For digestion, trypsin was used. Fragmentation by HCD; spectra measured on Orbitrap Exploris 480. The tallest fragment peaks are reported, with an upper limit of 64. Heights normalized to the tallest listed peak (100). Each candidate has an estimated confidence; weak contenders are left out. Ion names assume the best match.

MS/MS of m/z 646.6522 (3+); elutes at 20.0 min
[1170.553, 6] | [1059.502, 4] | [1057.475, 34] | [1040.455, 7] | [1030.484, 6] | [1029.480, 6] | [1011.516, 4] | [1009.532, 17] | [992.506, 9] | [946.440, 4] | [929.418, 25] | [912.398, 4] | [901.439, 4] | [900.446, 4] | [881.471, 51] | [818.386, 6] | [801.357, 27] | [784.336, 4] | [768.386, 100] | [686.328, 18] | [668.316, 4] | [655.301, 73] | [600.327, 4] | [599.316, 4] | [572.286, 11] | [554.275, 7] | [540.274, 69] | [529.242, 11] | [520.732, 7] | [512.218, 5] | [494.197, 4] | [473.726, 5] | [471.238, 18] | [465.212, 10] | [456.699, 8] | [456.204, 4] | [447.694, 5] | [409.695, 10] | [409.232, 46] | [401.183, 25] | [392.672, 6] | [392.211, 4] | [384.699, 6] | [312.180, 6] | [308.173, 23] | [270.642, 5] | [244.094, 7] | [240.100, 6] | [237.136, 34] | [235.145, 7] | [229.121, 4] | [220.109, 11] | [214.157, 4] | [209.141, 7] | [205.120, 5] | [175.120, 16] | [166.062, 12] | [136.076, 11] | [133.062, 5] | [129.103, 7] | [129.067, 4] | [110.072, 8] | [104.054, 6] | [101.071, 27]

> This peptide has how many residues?
A total of 16 residues.

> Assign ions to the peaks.
imm. Q 101.07, imm. M 104.05, imm. H 110.07, imm. Y 136.08, y1 175.12, y3^2 205.12, a2 209.14, int LD 229.12, b2 237.14, int DQ 244.09, y4^2 270.64, b3 308.17, y2 312.18, y6^2 384.70, b7-17^2 392.67, b7^2 401.18, y3 409.23, b8-18^2 456.20, b8-17^2 456.70, b8^2 465.21, b4 471.24, b9-17^2 520.73, b9^2 529.24, y4 540.27, b5-18 554.28, b5 572.29, y5 655.30, b6-18 668.32, b6 686.33, y6 768.39, b7-17 784.34, b7 801.36, y7 881.47, b8-17 912.40, b8 929.42, y8-17 992.51, y8 1009.53, a9 1029.48, a9 M+1 1030.48, b9-17 1040.46, b9 1057.48, b10 1170.55

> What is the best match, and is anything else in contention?
VHAYTNDQQILDMPHR
Estimated probability: 99%

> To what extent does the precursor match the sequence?
The calculated m/z is 646.6477, so the error is +6.9 ppm.

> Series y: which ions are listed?
y1, y2, y3, y4, y5, y6, y7 and y8.

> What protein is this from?
Glyceraldehyde-3-phosphate dehydrogenase (SAMN02745219_00590, A0A1M6C463, Desulfofundulus thermosubterraneus), residues 186 to 201.

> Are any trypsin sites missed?
Zero.